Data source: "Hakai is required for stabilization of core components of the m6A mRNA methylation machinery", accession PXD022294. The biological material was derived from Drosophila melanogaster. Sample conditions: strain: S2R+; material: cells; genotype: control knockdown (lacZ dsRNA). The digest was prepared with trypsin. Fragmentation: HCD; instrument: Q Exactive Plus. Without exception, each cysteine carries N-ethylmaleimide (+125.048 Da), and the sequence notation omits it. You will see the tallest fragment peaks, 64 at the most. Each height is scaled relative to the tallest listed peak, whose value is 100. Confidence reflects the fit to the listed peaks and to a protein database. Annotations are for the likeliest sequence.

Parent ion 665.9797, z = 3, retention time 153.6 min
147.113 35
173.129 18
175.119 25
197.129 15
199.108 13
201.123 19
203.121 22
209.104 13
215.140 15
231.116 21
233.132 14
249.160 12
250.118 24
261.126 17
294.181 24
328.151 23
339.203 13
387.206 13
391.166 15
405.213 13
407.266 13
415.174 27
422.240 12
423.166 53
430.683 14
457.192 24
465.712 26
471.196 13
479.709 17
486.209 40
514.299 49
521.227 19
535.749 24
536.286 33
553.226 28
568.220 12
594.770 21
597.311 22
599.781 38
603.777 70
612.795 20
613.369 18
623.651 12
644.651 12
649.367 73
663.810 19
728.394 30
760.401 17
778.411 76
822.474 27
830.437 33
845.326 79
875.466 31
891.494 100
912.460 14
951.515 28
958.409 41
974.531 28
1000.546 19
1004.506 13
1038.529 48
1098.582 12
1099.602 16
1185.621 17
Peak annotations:
mz,ion
891.49,y7
845.33,b7
778.41,y6
649.37,y5
423.17,b7++
1038.53,y8
958.41,b8
486.21,b4
147.11,y1
536.29,y4
553.23,b9++
974.53,y8-CH4SO
415.17,b3
294.18,y2
250.12,a2
261.13,LM(ox) internal
760.40,y6-H2O
479.71,b8++
233.13,LM(ox)-CO internal
405.21,y3-NH3
209.10,HA internal
471.20,b8-NH3++
644.65,prec-CH4SO+++
422.24,y3
Top candidate: NYHAPM(ox)DLM(ox)LELNQFK
Estimated confidence: very high
Modifications: oxidation on M6 and oxidation on M9
Chemical formula: C88H134N22O27S2
Theoretical neutral mass: 1994.9230 Da
Precursor error: -2.9 ppm
Matched intensity: 49%
Cleavages seen: 11 of 15
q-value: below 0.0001
Protein: Alpha-1,2-mannosyltransferase Alg9 (Alg9, Q9VBV8)
Location: 454-469
Protein's organism: Drosophila melanogaster
Order not shown by the fragments: N1-H3, P5-D7
Likely also present: KGM(ox)EHSSSPLQQM(ox)SFESSLQFLK (4+), giving y3 407.27, y7 822.47, y8 951.52, y9 1098.58, y10 1185.62